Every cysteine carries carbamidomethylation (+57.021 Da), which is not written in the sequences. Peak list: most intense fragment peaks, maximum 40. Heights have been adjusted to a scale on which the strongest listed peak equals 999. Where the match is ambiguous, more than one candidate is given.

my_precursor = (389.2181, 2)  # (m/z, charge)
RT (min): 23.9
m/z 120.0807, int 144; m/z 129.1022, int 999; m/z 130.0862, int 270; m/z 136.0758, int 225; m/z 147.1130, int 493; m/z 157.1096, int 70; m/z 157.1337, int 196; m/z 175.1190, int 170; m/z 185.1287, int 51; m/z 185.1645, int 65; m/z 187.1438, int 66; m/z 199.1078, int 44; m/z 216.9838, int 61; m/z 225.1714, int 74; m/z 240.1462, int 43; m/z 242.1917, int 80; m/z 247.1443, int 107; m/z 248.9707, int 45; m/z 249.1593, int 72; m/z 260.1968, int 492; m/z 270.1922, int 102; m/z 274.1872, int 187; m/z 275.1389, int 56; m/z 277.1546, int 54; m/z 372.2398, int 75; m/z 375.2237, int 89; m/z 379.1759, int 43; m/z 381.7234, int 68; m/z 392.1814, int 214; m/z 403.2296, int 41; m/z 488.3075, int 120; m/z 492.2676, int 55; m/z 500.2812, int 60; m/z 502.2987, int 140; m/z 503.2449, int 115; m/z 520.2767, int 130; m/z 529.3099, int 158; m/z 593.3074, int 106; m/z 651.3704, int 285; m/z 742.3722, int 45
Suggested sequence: ALTIM(ox)GR [90%]
Mods: oxidation on M5; Elemental formula: C32H60N10O10S; Calculated monoisotopic mass: 776.4215 Da; Error: +0.2 ppm; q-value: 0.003; Observed mass: 776.422 Da; Residues whose order the peaks leave open: A1-L2, T3-I4, M5-G6
Ion assignments:
m/z 120.0807, int 144, id ?; m/z 129.1022, int 999, id ?; m/z 130.0862, int 270, id ?; m/z 136.0758, int 225, id ?; m/z 147.1130, int 493, id ?; m/z 157.1096, int 70, id y1-H2O; m/z 157.1337, int 196, id a2; m/z 175.1190, int 170, id y1; m/z 185.1287, int 51, id b2; m/z 185.1645, int 65, id ?; m/z 187.1438, int 66, id ?; m/z 199.1078, int 44, id ?; m/z 216.9838, int 61, id ?; m/z 225.1714, int 74, id ?; m/z 240.1462, int 43, id ?; m/z 242.1917, int 80, id ?; m/z 247.1443, int 107, id ?; m/z 248.9707, int 45, id ?; m/z 249.1593, int 72, id ?; m/z 260.1968, int 492, id ?; m/z 270.1922, int 102, id ?; m/z 274.1872, int 187, id ?; m/z 275.1389, int 56, id ?; m/z 277.1546, int 54, id ?; m/z 372.2398, int 75, id ?; m/z 375.2237, int 89, id ?; m/z 379.1759, int 43, id y3; m/z 381.7234, int 68, id ?; m/z 392.1814, int 214, id ?; m/z 403.2296, int 41, id ?; m/z 488.3075, int 120, id ?; m/z 492.2676, int 55, id ?; m/z 500.2812, int 60, id ?; m/z 502.2987, int 140, id ?; m/z 503.2449, int 115, id ?; m/z 520.2767, int 130, id ?; m/z 529.3099, int 158, id y5-CH4SO; m/z 593.3074, int 106, id y5; m/z 651.3704, int 285, id ?; m/z 742.3722, int 45, id ?

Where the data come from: The sample: organism: Metallosphaera javensis; material: whole cells; treatment: none (host monoculture). The digest was prepared with trypsin. Fragmentation by HCD; spectra measured on Orbitrap Exploris 480.